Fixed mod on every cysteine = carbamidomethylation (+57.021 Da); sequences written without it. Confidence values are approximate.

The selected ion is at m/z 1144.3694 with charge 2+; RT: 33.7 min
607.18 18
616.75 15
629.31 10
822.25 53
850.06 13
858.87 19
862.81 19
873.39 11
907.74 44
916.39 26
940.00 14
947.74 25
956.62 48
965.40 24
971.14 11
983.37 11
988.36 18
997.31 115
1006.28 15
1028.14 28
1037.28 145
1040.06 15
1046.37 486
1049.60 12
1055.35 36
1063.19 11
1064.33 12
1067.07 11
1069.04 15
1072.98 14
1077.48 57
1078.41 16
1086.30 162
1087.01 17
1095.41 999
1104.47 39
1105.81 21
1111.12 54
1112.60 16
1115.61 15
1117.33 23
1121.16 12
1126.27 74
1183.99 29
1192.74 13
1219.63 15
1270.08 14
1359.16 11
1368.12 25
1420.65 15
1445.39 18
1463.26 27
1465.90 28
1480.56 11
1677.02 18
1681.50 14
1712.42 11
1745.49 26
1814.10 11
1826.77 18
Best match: LFDS[Phospho]S[Phospho]DDEDS[Phospho]DSKEDSTR (probable) or LFDS[Phospho]S[Phospho]DDEDSDS[Phospho]KEDSTR (unlikely)
The doubt is over which residue is modified.
Modifications: phosphorylation on S4, phosphorylation on S5 and phosphorylation on S10
Formula: C80H125N22O50P3
Theoretical neutral mass: 2286.7128 Da
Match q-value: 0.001
Protein match: Nucleolar protein 8 (Nol8, Q3UHX0)
Precursor neutral mass: 2286.724 Da
Order not fixed by the main ion series: L1-D3, S5-D6, D7-D9, S10-D11, S12-R18
Assigned peaks under the best match:
ion	m/z
p-98(2+)	1095.41
b9-98 or y9-18	1086.30
y7	822.25
y15(2+)	956.62
y15-98(2+)	907.74
y9	1104.47
b9	1183.99
y12	1463.26
y14	1745.49
b11-98	1368.12
y15-18(2+)	947.74
y16-98(2+)	965.40
y9-98	1006.28
b14-98	1712.42
b8-98	971.14

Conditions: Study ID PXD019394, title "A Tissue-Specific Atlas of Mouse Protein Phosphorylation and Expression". Source species: Mus musculus. Experimental condition: run type: fraction series; material: testis; extract: phosphopeptides, SCX-IMAC enrichment; fraction: 2. The sample was digested using trypsin. The spectra come from LTQ Orbitrap, and fragmentation was by CID. MS2 resolution: low (0.5 m/z tolerance).